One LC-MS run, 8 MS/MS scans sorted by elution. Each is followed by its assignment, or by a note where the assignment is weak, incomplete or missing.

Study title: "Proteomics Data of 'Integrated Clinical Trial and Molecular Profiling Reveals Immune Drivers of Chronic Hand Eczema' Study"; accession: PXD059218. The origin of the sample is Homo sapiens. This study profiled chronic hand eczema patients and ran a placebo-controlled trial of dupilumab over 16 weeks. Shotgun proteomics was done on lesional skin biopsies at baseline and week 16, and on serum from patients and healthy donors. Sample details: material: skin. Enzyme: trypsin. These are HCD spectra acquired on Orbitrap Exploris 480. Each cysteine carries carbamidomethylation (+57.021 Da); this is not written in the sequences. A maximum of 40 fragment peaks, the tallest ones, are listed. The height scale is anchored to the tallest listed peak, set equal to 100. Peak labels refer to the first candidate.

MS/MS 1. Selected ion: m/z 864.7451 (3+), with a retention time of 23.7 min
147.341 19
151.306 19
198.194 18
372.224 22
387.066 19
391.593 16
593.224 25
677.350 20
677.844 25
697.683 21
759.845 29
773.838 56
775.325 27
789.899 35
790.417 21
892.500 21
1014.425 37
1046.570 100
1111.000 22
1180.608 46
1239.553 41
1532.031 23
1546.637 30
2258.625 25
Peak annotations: 372.224 y4, 892.500 y10, 1046.570 y12, 677.350 y15^2, 789.899 y18^2, 1014.425 b11, 1239.553 b14, 1546.637 b17, 773.838 b17^2, 1111.000 b25^2
Top candidate: GDRGENGSP(+15.99)GAPGAP(+15.99)GHPGPP(+15.99)GPVGPAGK
Match confidence: 0.30
Lower-ranked matches: none of these 0.70

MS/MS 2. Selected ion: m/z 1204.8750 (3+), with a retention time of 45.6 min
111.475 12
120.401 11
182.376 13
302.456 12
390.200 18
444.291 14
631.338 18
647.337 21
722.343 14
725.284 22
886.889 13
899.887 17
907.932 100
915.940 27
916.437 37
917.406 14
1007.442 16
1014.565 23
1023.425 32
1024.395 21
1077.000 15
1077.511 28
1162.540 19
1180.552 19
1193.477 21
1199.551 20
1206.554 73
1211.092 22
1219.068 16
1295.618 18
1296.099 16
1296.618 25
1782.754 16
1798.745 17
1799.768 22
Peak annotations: 390.200 y4, 631.338 y7, 1014.565 y12, 907.932 y20^2, 1077.000 y24^2, 1295.618 y29^2, 725.284 b8, 1023.425 b11, 1193.477 b13, 1798.745 b20, 899.887 b20^2
Top candidate: GSEGSP(+15.99)GHP(+15.99)GQP(+15.99)GPP(+15.99)GP(+15.99)PGAP(+15.99)GPCCGGVGAAAIAGIGGEK
Match confidence: 0.10
Lower-ranked matches: GSEGSP(+15.99)GHP(+15.99)GQP(+15.99)GP(+15.99)PGPP(+15.99)GAP(+15.99)GPCCGGVGAAAIAGIGGEK 0.10; GSEGSP(+15.99)GHP(+15.99)GQP(+15.99)GPPGP(+15.99)P(+15.99)GAP(+15.99)GPCCGGVGAAAIAGIGGEK 0.05; GSEGSP(+15.99)GHP(+15.99)GQP(+15.99)GP(+15.99)P(+15.99)GPPGAP(+15.99)GPCCGGVGAAAIAGIGGEK 0.05; none of these 0.70

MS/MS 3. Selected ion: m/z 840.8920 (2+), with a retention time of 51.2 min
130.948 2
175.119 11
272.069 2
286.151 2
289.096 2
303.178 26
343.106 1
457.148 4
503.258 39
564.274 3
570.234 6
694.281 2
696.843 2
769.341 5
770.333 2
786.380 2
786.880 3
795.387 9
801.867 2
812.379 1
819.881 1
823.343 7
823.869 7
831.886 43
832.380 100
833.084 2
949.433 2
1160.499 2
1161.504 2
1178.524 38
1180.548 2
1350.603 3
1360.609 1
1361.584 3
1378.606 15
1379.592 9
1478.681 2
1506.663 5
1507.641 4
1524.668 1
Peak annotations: 175.119 y1, 303.178 y2, 503.258 y4, 696.843 y13^2, 289.096 b2, 1178.524 b11, 1378.606 b13, 1506.663 b14, 286.151 y2-17, 694.281 y6-17, 949.433 y9-17, 272.069 b2-17, 343.106 b3-17, 457.148 b4-17, 570.234 b5-17, 1161.504 b11-17, 1361.584 b13-17, 1350.603 a13, 831.886 prec-18^2, 832.380 prec-17^2
Top candidate: QCANLQAAIADAEQR + a sodium ion in place of a proton (+21.982 Da) (site open)
Match confidence: 0.35
Lower-ranked matches: none of these 0.65

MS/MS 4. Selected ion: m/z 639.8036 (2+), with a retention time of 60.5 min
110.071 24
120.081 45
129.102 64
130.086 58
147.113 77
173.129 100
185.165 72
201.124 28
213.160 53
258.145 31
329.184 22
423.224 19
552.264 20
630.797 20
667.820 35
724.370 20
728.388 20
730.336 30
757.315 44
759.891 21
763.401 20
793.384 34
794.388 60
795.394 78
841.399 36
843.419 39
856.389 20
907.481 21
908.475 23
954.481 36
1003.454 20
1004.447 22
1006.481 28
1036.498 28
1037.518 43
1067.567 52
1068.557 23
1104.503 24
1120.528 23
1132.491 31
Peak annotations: 147.113 y1, 423.224 y3, 730.336 y6, 843.419 y7, 1006.481 y8, 1120.528 y9, 757.315 b7, 856.389 b8, 1003.454 b9, 1132.491 b10, 129.102 y1-18, 130.086 y1-17, 258.145 y2-18, 552.264 y9-17^2, 1104.503 a10, 630.797 prec-18^2, 120.081 imm. F
Top candidate: GTNYLADVFEK with a sodium ion in place of a proton (+21.982 Da); the site is not settled
Match confidence: 0.90

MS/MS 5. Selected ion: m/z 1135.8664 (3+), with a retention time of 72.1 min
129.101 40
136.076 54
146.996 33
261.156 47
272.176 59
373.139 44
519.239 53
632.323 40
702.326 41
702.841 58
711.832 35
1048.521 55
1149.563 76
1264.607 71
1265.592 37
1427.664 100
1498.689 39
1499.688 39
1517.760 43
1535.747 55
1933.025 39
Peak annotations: 261.156 y2, 519.239 y4, 632.323 y5, 1048.521 y9, 1149.563 y10, 1264.607 y11, 1427.664 y12, 1498.689 y13, 129.101 y1-18, 702.841 b12-17^2, 1517.760 b13-17, 1499.688 b26-17^2, 272.176 a2, 136.076 imm. Y
Top candidate: WIQSGHIATYYTIQDEAYDTTDSLLEENK selected as M+1
Match confidence: 0.90
Calculated mass: 3403.5732 Da
Bonds covered: 8 of 28

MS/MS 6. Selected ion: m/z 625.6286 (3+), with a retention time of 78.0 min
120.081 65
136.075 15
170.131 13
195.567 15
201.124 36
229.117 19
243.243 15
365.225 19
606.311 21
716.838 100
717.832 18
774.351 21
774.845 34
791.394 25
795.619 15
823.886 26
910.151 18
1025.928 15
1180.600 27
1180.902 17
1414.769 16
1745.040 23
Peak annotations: 606.311 y5, 791.394 y7, 716.838 y12^2, 774.351 y13^2, 823.886 y14^2, 229.117 b2, 201.124 a2, 120.081 imm. F
Top candidate: EVVDPEVFFNATGCLR and a sodium ion in place of a proton (+21.982 Da), position not fixed by the fragments
Match confidence: 0.40
Lower-ranked matches: none of these 0.60

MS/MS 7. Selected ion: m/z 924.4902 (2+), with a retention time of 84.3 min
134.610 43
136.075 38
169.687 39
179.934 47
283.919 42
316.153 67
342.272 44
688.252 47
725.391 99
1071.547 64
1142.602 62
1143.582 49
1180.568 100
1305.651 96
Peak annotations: 725.391 y7, 1071.547 y10, 1142.602 y11, 1305.651 y12, 316.153 b3, 136.075 imm. Y
Top candidate: SLDLLYAFQAPGPLGER selected as M+1
Match confidence: 0.90
Calculated mass: 1845.9625 Da
Bonds covered: 5 of 16

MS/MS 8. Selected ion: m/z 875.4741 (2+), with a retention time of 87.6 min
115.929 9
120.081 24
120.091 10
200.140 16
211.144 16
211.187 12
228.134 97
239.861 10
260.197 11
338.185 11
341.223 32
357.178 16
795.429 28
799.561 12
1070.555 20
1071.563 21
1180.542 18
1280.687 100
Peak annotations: 260.197 y2, 795.429 y7, 1070.555 y9, 1280.687 y11, 228.134 b2, 341.223 b3, 200.140 a2, 211.144 internal-PI, 357.178 internal-NLE, 120.081 imm. F, 1071.563 y9+i
Top candidate: INLEPIFQGYIDSLK
Match confidence: 0.90
Calculated mass: 1748.9349 Da
Bonds covered: 6 of 14